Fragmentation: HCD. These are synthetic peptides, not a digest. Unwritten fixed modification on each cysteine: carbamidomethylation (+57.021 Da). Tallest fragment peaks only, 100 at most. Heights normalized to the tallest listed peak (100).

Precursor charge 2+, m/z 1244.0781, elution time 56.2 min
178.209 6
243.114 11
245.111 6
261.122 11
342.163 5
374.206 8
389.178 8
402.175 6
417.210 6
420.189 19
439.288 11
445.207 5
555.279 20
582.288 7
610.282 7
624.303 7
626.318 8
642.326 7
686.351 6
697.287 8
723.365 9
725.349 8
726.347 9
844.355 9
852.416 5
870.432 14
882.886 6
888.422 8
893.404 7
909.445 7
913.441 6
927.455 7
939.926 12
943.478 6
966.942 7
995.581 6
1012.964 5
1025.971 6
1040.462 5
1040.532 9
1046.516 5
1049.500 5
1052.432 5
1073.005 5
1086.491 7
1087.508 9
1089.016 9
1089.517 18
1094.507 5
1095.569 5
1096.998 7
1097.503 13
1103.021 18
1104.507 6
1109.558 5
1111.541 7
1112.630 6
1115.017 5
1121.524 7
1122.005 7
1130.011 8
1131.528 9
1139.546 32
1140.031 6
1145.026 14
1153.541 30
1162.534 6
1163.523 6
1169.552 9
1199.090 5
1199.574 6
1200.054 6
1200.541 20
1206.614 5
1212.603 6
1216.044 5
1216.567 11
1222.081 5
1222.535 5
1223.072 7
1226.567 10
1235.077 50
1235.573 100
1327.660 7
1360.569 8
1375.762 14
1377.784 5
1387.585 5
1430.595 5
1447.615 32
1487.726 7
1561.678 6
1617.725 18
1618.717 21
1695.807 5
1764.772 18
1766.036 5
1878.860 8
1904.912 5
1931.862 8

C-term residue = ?
Y = tyrosine.

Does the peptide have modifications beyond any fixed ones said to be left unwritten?
Modifications to report: none.

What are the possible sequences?
VESFFLFGISCPKMFNYHTY [0.99]

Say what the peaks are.
y3 420.19, y5 697.29, y6 844.36, y9 1200.54, y10 1360.57, y11 1447.62, y13 1617.73, y14 1764.77, y14++ 882.89, y16++ 1012.96, y17++ 1086.49, y18++ 1130.01, b5 610.28, b6 723.37, b7 870.43, b8 927.46, b9 1040.53, b16 1904.91, b18++ 1103.02, b19++ 1153.54, y3-H2O 402.18, y11-NH3 1430.60, b4-H2O 445.21, b7-H2O 852.42, b8-H2O 909.45, b10-H2O 1109.56, b17-NH3++ 1025.97, b18-NH3++ 1094.51, b19-NH3++ 1145.03, a5 582.29, p-H2O++ 1235.08, p-NH3++ 1235.57, y13 isotope 1618.72

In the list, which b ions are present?
b5, b6, b7, b8, b9, b16, b18 and b19.

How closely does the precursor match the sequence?
The error is -0.9 ppm relative to the theoretical m/z of 1244.0792.

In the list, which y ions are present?
y3, y5, y6, y9, y10, y11, y13, y14, y16, y17 and y18.